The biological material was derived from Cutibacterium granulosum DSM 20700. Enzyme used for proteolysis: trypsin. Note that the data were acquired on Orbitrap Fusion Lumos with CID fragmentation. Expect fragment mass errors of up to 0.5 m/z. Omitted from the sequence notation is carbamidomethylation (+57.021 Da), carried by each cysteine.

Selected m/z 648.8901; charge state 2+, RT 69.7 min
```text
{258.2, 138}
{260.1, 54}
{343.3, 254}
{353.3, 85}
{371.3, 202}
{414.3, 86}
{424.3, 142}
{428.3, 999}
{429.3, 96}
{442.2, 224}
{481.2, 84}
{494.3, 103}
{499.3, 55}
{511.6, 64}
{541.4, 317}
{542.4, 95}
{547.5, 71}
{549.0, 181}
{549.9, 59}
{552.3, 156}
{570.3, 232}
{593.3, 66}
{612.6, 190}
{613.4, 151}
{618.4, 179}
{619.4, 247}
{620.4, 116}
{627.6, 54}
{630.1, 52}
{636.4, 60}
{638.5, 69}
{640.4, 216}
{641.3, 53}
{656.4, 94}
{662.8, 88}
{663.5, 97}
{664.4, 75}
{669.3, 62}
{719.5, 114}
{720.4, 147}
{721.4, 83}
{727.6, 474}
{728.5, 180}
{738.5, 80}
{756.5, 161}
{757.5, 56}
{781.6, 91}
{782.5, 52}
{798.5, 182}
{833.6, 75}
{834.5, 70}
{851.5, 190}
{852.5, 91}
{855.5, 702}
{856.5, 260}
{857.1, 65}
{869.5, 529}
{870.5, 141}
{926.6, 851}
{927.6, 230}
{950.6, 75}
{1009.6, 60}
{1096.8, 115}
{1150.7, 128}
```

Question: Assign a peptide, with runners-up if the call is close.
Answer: SLGIAGAWLPALK, probability 99%

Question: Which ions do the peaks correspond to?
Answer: 258.2: b3; 260.1: y2; 343.3: a4; 353.3: b4-H2O; 371.3: b4; 414.3: a5; 424.3: b5-H2O; 428.3: y4; 429.3: y4 M+1; 442.2: b5; 481.2: b6-H2O; 499.3: b6; 541.4: y5; 542.4: y5 M+1; 549.0: y11++; 552.3: b7-H2O; 570.3: b7; 727.6: y6; 728.5: y6 M+1; 738.5: b8-H2O; 756.5: b8; 757.5: b8 M+1; 798.5: y7; 851.5: b9-H2O; 852.5: b9-H2O M+1; 855.5: y8; 856.5: y8 M+1; 869.5: b9; 870.5: b9 M+1; 926.6: y9; 927.6: y9 M+1; 1009.6: a11; 1096.8: y11; 1150.7: b12

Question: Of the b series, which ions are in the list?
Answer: b3, b4, b5, b6, b7, b8, b9 and b12.

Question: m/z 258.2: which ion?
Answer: You are looking at b3 at m/z 258.2, which corresponds to the first 3 residues (SLG), charge 1+.

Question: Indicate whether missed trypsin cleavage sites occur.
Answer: No missed cleavages.